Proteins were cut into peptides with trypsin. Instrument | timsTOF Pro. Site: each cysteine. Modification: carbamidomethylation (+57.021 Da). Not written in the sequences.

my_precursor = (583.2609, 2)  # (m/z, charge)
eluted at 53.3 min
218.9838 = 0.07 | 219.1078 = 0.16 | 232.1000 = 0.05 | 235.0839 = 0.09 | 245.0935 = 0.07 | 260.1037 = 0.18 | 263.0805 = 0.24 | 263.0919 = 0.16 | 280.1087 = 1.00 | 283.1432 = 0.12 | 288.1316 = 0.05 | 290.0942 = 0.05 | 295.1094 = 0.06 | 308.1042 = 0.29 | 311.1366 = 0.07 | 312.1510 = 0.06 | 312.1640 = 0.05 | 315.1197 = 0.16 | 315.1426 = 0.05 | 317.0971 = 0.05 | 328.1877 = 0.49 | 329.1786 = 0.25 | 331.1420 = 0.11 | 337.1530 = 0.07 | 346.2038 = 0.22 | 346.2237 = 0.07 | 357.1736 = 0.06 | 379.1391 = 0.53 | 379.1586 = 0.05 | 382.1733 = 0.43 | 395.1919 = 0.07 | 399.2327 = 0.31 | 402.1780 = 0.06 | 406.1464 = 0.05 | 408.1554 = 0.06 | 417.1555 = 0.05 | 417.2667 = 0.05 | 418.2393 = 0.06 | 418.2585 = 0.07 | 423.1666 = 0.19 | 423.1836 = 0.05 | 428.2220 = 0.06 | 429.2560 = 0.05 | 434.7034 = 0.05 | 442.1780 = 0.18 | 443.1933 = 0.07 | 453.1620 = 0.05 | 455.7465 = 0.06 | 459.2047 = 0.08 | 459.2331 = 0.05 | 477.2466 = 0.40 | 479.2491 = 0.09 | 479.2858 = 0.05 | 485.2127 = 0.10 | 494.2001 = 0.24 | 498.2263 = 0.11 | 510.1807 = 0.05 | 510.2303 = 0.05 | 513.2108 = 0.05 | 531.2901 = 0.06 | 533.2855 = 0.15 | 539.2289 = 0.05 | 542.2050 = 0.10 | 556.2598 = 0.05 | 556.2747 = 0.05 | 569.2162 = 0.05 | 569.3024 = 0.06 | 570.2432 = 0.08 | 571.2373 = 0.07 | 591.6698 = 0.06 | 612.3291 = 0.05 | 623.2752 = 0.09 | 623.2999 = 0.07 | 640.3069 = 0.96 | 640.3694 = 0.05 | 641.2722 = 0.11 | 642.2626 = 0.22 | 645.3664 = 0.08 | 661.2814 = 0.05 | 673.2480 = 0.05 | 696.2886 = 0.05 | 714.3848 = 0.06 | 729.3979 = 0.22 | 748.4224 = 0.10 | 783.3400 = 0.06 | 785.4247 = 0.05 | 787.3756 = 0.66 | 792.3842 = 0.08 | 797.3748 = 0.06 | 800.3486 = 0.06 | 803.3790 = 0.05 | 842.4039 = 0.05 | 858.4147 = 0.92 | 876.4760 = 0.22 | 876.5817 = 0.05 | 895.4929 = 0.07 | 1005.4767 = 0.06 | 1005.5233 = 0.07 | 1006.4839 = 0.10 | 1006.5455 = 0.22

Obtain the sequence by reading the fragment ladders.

Precursor (2+) at m/z 583.2609: neutral mass 1164.507 Da.

Reading the y ions from the C-terminus, with water plus a proton (19.018) as the start:
y ion 346.2038: +327.1860 = a gap that this step does not resolve
y ion 477.2466: +131.0428 = M
y ion 640.3069: +163.0603 = Y
y ion 787.3756: +147.0687 = F
y ion 858.4147: +71.0391 = A
y ion 1005.4767: +147.0620 = F
MH+ exceeds the last y ion by 160.04, corresponding to C(+57.02)

b ladder as read from the N-terminus, with a proton (1.007) as the base:
b2 308.1042: +307.0969 = a gap consistent with C(+57.02) + F
b3 379.1391: +71.0349 = A

Partial sequence: CFAFYM{327.1860}.

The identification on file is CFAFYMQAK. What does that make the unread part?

The gap of 327.1860 is QAK, calculated 327.191.
Total: 1164.510 Da calculated, 1164.507 Da from the precursor.

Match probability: 0.99
Peak annotations: 346.2038: y3, 477.2466: y4, 640.3069: y5, 787.3756: y6, 858.4147: y7, 1005.4767: y8, 308.1042: b2, 379.1391: b3, 329.1786: y3-NH3, 459.2331: y4-H2O, 623.2752: y5-NH3, 290.0942: b2-H2O, 280.1087: a2, 331.1420: internal MQA, 382.1733: internal AFY, 423.1666: internal YMQ, 442.1780: internal FYM, 494.2001: internal YMQA, 513.2108: internal AFYM